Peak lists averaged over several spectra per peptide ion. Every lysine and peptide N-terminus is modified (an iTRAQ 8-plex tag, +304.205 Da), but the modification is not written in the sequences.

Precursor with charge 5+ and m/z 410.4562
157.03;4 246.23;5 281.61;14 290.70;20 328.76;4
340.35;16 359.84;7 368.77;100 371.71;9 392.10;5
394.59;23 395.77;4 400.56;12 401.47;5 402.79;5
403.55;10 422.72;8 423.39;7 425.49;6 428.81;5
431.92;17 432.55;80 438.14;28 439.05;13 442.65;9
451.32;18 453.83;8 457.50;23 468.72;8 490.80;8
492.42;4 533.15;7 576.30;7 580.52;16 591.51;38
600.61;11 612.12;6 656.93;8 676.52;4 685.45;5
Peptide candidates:
  KFVESLGVEK 0.99
Formula: C73[13C]21H158N21[15N]3O25
Intensity explained: 43%
Organism: Arabidopsis thaliana
What each peak is: y2²⁺ 290.70 | y3²⁺ 340.35 | y4²⁺ 368.77 | y5²⁺ 425.49 | b2²⁺ 442.65 | y1 451.32 | y6²⁺ 468.72 | b3²⁺ 492.42 | y2 580.52 | b5-H2O²⁺ 591.51 | b5²⁺ 600.61 | b7²⁺ 685.45

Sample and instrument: The sample under study is from Arabidopsis thaliana. Note that fragmentation was by CID. Fragment tolerance: 0.5 m/z.